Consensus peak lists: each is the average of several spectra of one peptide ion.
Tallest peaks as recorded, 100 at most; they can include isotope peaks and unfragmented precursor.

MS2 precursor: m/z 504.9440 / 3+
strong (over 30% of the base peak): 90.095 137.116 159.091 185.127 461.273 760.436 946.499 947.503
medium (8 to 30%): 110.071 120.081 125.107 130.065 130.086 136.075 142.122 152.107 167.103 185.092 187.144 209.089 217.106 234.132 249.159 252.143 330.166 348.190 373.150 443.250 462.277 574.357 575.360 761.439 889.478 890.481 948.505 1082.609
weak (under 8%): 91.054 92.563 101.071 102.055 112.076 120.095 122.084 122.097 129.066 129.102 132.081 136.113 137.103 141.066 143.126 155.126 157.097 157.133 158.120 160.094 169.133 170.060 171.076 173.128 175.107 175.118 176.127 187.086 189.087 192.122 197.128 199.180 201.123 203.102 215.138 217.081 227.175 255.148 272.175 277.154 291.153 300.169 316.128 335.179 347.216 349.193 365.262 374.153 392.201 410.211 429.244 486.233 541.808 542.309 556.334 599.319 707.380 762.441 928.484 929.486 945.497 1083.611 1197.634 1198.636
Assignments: [(102.055, "E immonium"), (136.075, "Y immonium"), (159.091, "W immonium"), (160.094, "W immonium M+1"), (185.127, "y1"), (187.144, "a2"), (197.128, "b2-H2O"), (215.138, "b2"), (348.190, "y2"), (349.193, "y2 M+1"), (373.150, "GEW internal"), (374.153, "GEW internal M+1"), (410.211, "TDK(+8.01)G internal"), (461.273, "y3"), (462.277, "y3 M+1"), (486.233, "GEWL internal"), (541.808, "y8++"), (542.309, "y8++ M+1"), (574.357, "y4"), (575.360, "y4 M+1"), (599.319, "y9++"), (760.436, "y5"), (761.439, "y5 M+1"), (762.441, "y5 M+2"), (889.478, "y6"), (890.481, "y6 M+1"), (928.484, "y7-H2O"), (929.486, "y7-H2O M+1"), (946.499, "y7"), (947.503, "y7 M+1"), (948.505, "y7 M+2"), (1082.609, "y8"), (1083.611, "y8 M+1"), (1197.634, "y9"), (1198.636, "y9 M+1")]
Rank 1: LTTDK(+8.01)GEWLLYR(+10.01) (almost certain)
Molecular formula: C57[13C]12H107N11[15N]6O20
Calculated mass: 1511.8103 Da
Intensity explained: 47%
Taxon: Escherichia coli
Order taken from the database: L1-T2

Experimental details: Organism: Escherichia coli. Fragmentation was done with HCD.